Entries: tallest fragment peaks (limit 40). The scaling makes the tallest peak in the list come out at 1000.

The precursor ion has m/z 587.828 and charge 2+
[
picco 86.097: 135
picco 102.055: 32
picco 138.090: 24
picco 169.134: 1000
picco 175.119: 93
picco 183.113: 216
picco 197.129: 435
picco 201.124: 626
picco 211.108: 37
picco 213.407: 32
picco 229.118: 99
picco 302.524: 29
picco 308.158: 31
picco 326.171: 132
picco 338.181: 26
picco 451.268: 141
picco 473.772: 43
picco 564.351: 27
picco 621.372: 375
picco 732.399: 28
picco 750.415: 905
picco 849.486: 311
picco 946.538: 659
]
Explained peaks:
- 175.119: y1
- 338.181: y2
- 451.268: y3
- 564.351: y4
- 621.372: y5
- 750.415: y6
- 849.486: y7
- 946.538: y8
- 473.772: y8^2+
- 229.118: b2
- 326.171: b3
- 732.399: y6-H2O
- 211.108: b2-H2O
- 308.158: b3-H2O
- 102.055: a1
- 201.124: a2
- 169.134: int(VP-CO)
- 197.129: int(VP)
- 86.097: imm. L/I
Best candidate: EVPVEGLLYR
Estimated confidence: 0.99
Could also be: none close
Calculated monoisotopic mass: 1173.6394 Da; Intensity explained: 94%; Measured neutral mass: 1173.641 Da

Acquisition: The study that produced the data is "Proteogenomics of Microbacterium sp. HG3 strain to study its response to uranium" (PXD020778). In terms of species, the sample is from Microbacterium sp. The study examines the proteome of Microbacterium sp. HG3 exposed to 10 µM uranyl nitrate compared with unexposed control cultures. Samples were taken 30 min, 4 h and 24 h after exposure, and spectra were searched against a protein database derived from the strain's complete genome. Recorded for this sample: strain: HG3. The peptides result from digestion with trypsin. Acquisition was done on Q Exactive HF.